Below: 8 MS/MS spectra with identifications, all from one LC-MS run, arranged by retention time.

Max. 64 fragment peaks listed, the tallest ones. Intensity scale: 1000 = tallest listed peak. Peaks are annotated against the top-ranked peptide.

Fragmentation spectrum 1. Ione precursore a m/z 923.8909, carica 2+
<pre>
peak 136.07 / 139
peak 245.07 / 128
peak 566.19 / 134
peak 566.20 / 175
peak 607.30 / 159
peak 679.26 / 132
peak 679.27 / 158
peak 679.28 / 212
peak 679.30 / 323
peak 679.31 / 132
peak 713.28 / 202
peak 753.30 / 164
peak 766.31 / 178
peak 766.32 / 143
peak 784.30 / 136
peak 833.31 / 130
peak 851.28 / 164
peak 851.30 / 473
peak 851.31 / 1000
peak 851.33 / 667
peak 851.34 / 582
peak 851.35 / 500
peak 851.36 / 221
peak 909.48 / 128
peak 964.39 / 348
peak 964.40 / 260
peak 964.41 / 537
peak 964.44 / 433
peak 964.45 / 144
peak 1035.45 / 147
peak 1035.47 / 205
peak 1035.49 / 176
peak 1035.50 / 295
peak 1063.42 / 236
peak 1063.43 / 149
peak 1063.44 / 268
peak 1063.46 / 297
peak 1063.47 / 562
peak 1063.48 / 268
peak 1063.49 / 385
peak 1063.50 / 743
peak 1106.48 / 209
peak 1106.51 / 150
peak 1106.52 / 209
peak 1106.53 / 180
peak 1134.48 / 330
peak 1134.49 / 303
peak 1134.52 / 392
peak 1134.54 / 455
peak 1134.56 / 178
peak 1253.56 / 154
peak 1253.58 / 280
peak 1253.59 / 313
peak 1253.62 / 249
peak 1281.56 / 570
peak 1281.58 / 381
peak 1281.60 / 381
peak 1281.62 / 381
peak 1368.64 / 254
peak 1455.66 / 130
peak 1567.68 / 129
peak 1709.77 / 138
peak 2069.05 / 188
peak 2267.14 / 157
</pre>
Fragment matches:
566.20 → y5
713.28 → y6
784.30 → y7
679.27 → b5
851.31 → b7
964.40 → b8
1063.47 → b9
1134.52 → b10
1281.58 → b11
1368.64 → b12
1455.66 → b13
766.31 → y7-H2O
833.31 → b7-H2O
1035.47 → a9
1106.52 → a10
1253.58 → a11
136.07 → immonium Y
Candidate peptides:
1. YRDEDGDLVAFSSDEE (very strong, 99%)
Share of listed intensity explained: 27% | Measured neutral mass: 1845.767 Da

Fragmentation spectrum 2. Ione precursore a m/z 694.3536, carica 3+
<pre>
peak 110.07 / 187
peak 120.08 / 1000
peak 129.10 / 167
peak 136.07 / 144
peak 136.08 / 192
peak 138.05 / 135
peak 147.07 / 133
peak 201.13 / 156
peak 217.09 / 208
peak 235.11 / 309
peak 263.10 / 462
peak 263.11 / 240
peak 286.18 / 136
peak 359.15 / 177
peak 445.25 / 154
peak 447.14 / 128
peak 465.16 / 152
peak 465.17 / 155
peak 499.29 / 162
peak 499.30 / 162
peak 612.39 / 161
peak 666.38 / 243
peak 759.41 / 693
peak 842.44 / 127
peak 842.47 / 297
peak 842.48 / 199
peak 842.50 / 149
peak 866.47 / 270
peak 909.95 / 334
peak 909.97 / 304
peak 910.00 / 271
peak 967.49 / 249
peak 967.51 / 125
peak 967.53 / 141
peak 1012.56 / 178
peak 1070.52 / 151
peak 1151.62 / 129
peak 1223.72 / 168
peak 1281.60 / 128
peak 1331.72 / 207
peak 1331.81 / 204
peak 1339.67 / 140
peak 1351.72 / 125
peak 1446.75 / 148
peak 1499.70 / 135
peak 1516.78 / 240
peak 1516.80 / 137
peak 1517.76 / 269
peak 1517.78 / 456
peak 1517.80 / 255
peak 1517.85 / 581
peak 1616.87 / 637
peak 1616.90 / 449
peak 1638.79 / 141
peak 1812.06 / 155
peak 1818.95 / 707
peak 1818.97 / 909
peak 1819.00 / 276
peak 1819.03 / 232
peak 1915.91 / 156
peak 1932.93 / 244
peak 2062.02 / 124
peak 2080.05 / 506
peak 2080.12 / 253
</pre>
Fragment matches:
286.18 → y3
499.30 → y5
612.39 → y6
842.47 → y8
1012.56 → y10
1331.72 → y12
666.38 → y12++
1517.80 → y14
759.41 → y14++
1616.87 → y15
866.47 → y16++
1818.95 → y17
909.97 → y17++
967.49 → y18++
263.10 → b2
465.16 → b4
1151.62 → y11-NH3
1915.91 → y18-H2O
447.14 → b4-H2O
235.11 → a2
201.13 → internal VT
359.15 → internal SDVG
120.08 → immonium F
Candidate peptides:
1. FDSDVGEYRAVTELGRPVA (very strong, 99%)
Share of listed intensity explained: 43% | Measured neutral mass: 2080.039 Da

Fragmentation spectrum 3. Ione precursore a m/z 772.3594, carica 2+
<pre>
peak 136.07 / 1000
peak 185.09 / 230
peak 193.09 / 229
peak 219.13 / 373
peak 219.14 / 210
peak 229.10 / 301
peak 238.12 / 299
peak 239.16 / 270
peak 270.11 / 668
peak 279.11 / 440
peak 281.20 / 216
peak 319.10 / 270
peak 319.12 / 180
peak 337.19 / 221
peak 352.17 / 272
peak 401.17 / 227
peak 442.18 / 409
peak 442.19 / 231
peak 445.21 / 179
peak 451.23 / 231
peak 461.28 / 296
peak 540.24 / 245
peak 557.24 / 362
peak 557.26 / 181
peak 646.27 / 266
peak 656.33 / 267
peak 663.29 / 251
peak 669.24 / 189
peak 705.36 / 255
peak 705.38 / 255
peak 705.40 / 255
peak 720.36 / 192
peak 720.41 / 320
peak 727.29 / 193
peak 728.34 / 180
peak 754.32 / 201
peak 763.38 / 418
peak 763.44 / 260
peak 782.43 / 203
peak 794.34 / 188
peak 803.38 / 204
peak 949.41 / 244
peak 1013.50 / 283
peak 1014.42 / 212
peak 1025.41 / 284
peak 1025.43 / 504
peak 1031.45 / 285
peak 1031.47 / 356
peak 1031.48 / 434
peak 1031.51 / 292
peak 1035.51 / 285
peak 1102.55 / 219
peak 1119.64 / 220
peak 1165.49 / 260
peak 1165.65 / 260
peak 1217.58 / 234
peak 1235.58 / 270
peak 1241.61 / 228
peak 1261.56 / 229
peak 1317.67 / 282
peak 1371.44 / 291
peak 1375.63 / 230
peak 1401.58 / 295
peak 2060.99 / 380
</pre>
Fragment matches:
270.11 → y2
557.26 → y5
656.33 → y6
803.38 → y7
1031.48 → y9
1102.55 → y10
1217.58 → y11
1375.63 → y13
442.19 → b5
352.17 → y3-NH3
540.24 → y5-NH3
1014.42 → y9-NH3
728.34 → y14-NH3++
238.12 → b3-H2O
763.38 → prec-H2O++
Candidate peptides:
1. APSADAPMFVMGVNH (very strong, 99%)
Share of listed intensity explained: 24% | Measured neutral mass: 1542.704 Da

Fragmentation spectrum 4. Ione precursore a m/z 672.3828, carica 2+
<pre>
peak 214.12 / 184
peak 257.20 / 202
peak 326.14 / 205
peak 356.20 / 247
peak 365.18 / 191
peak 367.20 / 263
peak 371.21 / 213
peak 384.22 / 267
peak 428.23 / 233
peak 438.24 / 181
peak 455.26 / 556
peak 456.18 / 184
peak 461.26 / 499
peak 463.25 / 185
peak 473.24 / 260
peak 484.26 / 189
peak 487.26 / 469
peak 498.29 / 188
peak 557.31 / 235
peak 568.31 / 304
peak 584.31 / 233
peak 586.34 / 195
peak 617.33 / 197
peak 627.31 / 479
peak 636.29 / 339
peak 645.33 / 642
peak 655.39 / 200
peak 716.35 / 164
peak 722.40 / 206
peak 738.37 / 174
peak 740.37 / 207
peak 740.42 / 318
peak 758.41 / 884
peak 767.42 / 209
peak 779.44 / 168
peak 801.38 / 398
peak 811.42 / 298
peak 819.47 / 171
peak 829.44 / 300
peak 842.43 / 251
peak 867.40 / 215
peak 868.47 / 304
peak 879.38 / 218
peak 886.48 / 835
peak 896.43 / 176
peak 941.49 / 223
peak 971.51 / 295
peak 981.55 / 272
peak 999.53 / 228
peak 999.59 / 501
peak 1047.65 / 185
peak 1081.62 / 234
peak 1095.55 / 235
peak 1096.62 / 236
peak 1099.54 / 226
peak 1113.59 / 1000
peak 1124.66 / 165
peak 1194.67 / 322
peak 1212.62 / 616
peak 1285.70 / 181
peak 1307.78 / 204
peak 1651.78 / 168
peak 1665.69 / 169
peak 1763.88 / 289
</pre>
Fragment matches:
586.34 → y6
487.26 → b5
645.33 → b7
758.41 → b8
829.44 → b9
886.48 → b10
999.53 → b11
1113.59 → b12
557.31 → b12++
1212.62 → b13
498.29 → y5-NH3
627.31 → b7-H2O
740.37 → b8-H2O
811.42 → b9-H2O
868.47 → b10-H2O
981.55 → b11-H2O
1095.55 → b12-H2O
1194.67 → b13-H2O
617.33 → a7
214.12 → internal NV
356.20 → internal AGLN
Candidate peptides:
1. ATKDAGTIAGLNVL (very strong, 99%)
Share of listed intensity explained: 44% | Measured neutral mass: 1342.751 Da

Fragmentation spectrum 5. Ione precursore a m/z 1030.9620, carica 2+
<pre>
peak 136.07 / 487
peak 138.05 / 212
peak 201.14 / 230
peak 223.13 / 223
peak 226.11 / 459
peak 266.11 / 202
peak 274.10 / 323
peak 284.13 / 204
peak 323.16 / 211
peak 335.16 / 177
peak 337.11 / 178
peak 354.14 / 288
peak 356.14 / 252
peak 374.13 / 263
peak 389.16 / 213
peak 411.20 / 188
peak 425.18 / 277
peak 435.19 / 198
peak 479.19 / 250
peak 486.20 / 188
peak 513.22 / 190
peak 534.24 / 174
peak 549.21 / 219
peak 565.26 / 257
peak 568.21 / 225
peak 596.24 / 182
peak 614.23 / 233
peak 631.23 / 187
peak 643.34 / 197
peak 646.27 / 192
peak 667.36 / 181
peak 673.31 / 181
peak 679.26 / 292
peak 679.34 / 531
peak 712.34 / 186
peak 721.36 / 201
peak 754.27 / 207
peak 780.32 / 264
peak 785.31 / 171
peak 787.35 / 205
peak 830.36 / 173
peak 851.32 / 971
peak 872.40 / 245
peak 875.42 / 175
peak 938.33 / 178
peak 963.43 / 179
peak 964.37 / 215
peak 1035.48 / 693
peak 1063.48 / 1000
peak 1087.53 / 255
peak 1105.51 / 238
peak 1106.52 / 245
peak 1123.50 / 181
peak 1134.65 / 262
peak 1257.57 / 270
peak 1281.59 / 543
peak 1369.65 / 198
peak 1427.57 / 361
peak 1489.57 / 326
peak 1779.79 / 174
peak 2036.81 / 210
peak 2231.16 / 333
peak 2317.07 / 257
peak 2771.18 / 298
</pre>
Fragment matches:
780.32 → y7
435.19 → b3
679.26 → b5
851.32 → b7
964.37 → b8
1063.48 → b9
1281.59 → b11
1035.48 → a9
136.07 → immonium Y
Candidate peptides:
1. YRDEDGDLVAFSSDEELT (strong, 90%)
Share of listed intensity explained: 27% | Measured neutral mass: 2059.909 Da

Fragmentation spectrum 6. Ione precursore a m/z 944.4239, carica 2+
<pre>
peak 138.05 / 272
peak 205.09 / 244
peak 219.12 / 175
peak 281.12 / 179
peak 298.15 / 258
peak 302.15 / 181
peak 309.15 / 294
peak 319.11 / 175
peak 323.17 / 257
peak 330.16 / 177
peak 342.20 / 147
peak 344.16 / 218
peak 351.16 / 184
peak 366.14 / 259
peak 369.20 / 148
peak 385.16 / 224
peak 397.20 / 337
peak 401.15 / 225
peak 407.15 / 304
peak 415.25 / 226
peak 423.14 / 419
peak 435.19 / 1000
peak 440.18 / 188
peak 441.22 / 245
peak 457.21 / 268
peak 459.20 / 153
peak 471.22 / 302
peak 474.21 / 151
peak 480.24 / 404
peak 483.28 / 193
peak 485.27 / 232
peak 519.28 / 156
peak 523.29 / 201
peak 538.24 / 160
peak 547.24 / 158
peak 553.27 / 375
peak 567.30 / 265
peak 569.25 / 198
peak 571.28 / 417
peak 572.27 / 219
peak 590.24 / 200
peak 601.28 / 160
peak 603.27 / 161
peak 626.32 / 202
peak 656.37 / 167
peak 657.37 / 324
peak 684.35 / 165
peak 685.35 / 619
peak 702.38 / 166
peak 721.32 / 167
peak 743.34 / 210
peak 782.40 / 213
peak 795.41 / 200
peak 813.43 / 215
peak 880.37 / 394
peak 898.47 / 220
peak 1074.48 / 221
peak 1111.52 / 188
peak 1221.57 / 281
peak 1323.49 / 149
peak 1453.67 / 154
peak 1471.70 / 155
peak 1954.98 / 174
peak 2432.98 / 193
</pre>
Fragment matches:
281.12 → y2
435.19 → y4
298.15 → b3
569.25 → b6
1111.52 → b12
1453.67 → b16
351.16 → b4-H2O
480.24 → b5-H2O
880.37 → b9-H2O
Candidate peptides:
1. EPAAEAEAEAAAAAAEPGFD (strong, 90%)
Share of listed intensity explained: 19% | Measured neutral mass: 1886.833 Da

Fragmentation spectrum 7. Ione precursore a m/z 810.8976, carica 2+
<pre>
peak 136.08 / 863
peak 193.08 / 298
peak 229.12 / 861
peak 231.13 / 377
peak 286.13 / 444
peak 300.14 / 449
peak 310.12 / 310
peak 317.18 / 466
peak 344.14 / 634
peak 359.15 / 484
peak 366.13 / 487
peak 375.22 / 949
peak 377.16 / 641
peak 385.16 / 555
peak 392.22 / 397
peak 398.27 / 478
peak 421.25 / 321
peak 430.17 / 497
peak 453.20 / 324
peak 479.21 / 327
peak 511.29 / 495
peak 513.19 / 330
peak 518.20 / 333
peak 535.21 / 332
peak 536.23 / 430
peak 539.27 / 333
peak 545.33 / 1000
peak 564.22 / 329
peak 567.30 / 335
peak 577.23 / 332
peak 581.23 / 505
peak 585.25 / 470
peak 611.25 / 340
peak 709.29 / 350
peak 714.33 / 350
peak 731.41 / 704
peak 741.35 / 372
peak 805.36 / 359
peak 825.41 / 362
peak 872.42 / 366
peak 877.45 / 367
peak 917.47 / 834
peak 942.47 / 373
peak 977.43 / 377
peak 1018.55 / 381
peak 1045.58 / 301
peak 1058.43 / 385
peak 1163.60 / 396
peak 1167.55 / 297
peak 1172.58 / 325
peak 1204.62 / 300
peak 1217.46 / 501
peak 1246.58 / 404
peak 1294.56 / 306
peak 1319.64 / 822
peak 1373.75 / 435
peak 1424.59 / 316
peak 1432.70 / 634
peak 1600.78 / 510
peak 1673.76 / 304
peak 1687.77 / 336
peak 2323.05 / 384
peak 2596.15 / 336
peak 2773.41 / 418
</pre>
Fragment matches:
375.22 → y3
545.33 → y5
731.41 → y6
917.47 → y8
1018.55 → y9
1204.62 → y11
1319.64 → y12
1432.70 → y13
1246.58 → b12
229.12 → y2-H2O
585.25 → b6-H2O
1058.43 → b10-H2O
430.17 → internal DAWG
Candidate peptides:
1. STLDDATDAWGIKVE (very strong, 99%)
Share of listed intensity explained: 29% | Measured neutral mass: 1619.781 Da

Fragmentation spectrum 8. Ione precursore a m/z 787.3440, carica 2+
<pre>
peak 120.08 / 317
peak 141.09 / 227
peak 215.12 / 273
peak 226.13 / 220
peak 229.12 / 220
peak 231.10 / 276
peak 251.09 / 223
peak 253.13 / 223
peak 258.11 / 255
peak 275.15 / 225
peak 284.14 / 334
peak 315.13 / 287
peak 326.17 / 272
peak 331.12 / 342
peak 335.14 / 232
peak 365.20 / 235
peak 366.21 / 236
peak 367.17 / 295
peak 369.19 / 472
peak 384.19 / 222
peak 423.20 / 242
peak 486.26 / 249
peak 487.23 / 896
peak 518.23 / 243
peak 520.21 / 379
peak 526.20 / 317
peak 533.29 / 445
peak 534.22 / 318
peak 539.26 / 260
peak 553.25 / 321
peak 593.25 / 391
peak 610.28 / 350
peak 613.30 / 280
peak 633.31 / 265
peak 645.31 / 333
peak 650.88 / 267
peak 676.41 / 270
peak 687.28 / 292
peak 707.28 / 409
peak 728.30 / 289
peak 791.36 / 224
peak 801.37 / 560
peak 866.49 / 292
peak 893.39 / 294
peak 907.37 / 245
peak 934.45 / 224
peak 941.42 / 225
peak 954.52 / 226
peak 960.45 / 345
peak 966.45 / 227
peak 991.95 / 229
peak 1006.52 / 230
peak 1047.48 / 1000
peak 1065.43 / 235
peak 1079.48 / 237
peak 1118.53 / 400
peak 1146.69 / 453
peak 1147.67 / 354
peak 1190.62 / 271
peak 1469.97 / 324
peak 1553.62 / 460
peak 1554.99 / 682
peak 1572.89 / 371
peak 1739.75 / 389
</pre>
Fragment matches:
367.17 → y4
610.28 → y7
941.42 → y10
229.12 → b2
633.31 → b5
893.39 → b7
1065.43 → b9
487.23 → b4-H2O
1047.48 → b9-H2O
1118.53 → b10-H2O
120.08 → immonium F
Candidate peptides:
1. LDFEQEMATAASSSS (strong, 90%)
Share of listed intensity explained: 22% | Measured neutral mass: 1572.673 Da

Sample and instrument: The sample material stems from Homo sapiens. HLA-DQ-bound peptides were purified with an HLA-DQ-specific antibody from 16 HLA-homozygous B lymphoblastoid cell lines covering 14 frequent HLA-DQ molecules. The data were used to train and evaluate a peptide presentation predictor and to test whether trans-only HLA-DQ alpha/beta variants contribute to the HLA-DQ immunopeptidome. Each cell line's eluate was fractionated by reversed-phase HPLC, and each fraction was run separately. The peptides were measured without protease digestion. Which instrument? TripleTOF 5600.